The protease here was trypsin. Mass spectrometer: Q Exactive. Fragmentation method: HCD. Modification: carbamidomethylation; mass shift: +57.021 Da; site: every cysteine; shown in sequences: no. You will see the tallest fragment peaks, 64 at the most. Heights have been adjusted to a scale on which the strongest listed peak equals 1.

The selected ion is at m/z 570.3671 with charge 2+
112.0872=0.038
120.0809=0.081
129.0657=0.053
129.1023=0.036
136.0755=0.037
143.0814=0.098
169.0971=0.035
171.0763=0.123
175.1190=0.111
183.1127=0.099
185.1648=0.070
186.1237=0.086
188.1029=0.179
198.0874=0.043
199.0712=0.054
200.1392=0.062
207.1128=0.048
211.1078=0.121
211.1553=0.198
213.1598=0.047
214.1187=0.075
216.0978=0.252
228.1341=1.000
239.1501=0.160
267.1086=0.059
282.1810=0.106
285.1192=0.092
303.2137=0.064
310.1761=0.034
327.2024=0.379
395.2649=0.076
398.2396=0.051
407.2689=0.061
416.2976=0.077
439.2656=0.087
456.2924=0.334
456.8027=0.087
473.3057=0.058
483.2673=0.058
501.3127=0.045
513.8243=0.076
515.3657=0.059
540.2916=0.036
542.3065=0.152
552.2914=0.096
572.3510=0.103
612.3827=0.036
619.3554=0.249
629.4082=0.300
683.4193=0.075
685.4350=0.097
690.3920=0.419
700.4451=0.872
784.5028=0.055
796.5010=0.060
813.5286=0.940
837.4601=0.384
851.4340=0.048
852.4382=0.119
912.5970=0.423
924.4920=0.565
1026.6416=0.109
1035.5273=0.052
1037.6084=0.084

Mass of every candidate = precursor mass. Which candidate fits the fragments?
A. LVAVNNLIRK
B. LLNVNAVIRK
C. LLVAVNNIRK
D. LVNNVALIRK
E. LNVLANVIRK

Candidate E: LNVLANVIRK.

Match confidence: 99%
What each peak is:
* 228.1341 = b2+
* 813.5286 = y7+
* 700.4451 = y6+
* 912.5970 = y8+
* 327.2024 = b3+
* 629.4082 = y5+
* 211.1078 = b2-NH3+
* 1026.6416 = y9+
* 456.8027 = y8++
* 186.1237 = int(NV-CO)
* 416.2976 = y3+
* 513.8243 = y9++
* 683.4193 = y6-NH3+
* 214.1187 = int(NV)
* 185.1648 = int(VL-CO)
* 303.2137 = y2+
* 200.1392 = a2+
* 407.2689 = y7++
* 796.5010 = y7-NH3+
* 515.3657 = y4+
* 398.2396 = int(NVLA)
* 213.1598 = int(VL)
* 112.0872 = immonium R-NH3
* 612.3827 = y5-NH3+
* 129.1023 = y1-H2O+
* 310.1761 = b3-NH3+
Looks chimeric with: NTSFAYPAIR (2+), giving y1+ 175.1190, b2+ 216.0978, y4+ 456.2924, y5+ 619.3554, y6+ 690.3920, y7+ 837.4601, y8+ 924.4920